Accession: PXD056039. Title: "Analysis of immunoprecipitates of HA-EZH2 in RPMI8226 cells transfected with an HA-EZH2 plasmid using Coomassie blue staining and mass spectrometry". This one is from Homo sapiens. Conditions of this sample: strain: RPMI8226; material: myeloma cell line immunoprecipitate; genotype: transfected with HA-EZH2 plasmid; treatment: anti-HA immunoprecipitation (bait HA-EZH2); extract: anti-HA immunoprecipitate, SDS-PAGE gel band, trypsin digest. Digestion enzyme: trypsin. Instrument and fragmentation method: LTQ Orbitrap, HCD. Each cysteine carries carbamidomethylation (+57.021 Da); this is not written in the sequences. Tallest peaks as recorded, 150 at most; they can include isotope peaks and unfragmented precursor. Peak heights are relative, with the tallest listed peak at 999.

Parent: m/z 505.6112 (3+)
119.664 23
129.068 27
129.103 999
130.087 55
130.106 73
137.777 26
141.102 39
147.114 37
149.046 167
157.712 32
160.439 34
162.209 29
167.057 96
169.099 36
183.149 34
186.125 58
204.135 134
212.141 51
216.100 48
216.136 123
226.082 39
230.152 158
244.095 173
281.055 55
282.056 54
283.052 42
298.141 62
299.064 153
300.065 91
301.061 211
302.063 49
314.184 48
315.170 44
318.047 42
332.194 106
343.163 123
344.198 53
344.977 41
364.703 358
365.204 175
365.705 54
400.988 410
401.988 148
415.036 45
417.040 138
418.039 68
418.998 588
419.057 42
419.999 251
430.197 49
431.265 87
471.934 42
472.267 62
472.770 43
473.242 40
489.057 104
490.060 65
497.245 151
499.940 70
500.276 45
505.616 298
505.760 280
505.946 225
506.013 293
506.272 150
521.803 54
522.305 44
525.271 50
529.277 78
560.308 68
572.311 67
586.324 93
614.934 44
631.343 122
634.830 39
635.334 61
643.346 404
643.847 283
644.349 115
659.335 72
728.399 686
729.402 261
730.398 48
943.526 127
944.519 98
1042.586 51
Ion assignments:
- y1, 147.114
- y2, 204.135
- y3, 332.194
- y4, 431.265
- y4(2+), 216.136
- y5, 560.308
- y6, 631.343
- y7, 728.399
- y7(2+), 364.703
- y9, 943.526
- y9(2+), 472.267
- y10(2+), 521.803
- y11(2+), 586.324
- y12(2+), 643.346
- y13(3+), 471.934
- b2, 230.152
- b3, 344.198
- b4, 473.242
- b5, 572.311
- b6, 659.335
- y1-H2O, 129.103
- y1-NH3, 130.087
- y2-H2O, 186.125
- y3-H2O, 314.184
- y3-NH3, 315.170
- y12-NH3(2+), 634.830
- b2-H2O, 212.141
- prec-NH3(3+), 499.940
- prec(3+), 505.616
- int(PA-CO), 141.102
- int(PA), 169.099
- int(NE-CO), 216.100
- int(NE-H2O), 226.082
- int(NE), 244.095
- int(PAE), 298.141
- int(NEV), 343.163
- int(NEVS), 430.197
- int(PAEVQ), 525.271
- y1-H2O iso1, 130.106
- y7(2+) iso1, 365.204
- y7(2+) iso2, 365.705
- y9(2+) iso1, 472.770
- prec-NH3(3+) iso1, 500.276
- prec(3+) iso1, 505.946
- y10(2+) iso1, 522.305
- y12(2+) iso1, 643.847
- y12(2+) iso2, 644.349
- y7 iso1, 729.402
Suggested sequence: TKNEVSKPAEVQGK (99%)
Modifications: none
Molecular formula: C64H111N19O23
Cleavages seen: 13 of 13
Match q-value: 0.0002
Protein match: Protein salvador homolog 1 (SAV1, Q9H4B6)
Protein's organism: Homo sapiens
Measured neutral mass: 1513.812 Da
Residues whose order the peaks leave open: none